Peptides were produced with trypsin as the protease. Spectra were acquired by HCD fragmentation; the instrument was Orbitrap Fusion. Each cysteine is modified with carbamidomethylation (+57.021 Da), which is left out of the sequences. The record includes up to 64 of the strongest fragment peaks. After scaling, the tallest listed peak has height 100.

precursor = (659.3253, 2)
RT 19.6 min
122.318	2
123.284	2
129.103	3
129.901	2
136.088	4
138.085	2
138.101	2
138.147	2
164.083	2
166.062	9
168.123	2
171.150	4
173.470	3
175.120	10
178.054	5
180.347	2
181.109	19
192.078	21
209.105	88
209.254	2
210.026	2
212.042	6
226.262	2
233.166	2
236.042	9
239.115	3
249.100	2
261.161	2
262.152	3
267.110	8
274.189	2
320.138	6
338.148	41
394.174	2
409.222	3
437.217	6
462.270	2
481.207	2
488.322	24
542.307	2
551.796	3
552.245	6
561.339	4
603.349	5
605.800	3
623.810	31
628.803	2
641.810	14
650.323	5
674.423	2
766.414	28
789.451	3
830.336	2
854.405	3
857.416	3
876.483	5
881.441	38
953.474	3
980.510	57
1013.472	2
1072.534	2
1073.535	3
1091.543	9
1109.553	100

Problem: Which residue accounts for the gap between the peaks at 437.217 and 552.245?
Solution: The spacing comes out at 115.028. That corresponds to aspartate (D), residue mass 115.027.

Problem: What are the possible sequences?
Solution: AHEVDYDTLVR 99%

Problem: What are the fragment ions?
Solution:
mz,ion
175.120,y1
274.189,y2
488.322,y4
603.349,y5
766.414,y6
881.441,y7
980.510,y8
1109.553,y9
623.810,y10(2+)
209.105,b2
338.148,b3
437.217,b4
552.245,b5
830.336,b7
1091.543,y9-H2O
320.138,b3-H2O
181.109,a2
409.222,a4
650.323,p-H2O(2+)
239.115,internal-HE-CO
249.100,internal-HE-H2O
267.110,internal-HE
481.207,internal-HEVD

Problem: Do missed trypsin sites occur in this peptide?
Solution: It has none.

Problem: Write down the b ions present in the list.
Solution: b2, b3, b4, b5 and b7.

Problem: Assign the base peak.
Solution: Peak m/z 1109.553 -> y9: the last 9 residues (EVDYDTLVR), charge 1+.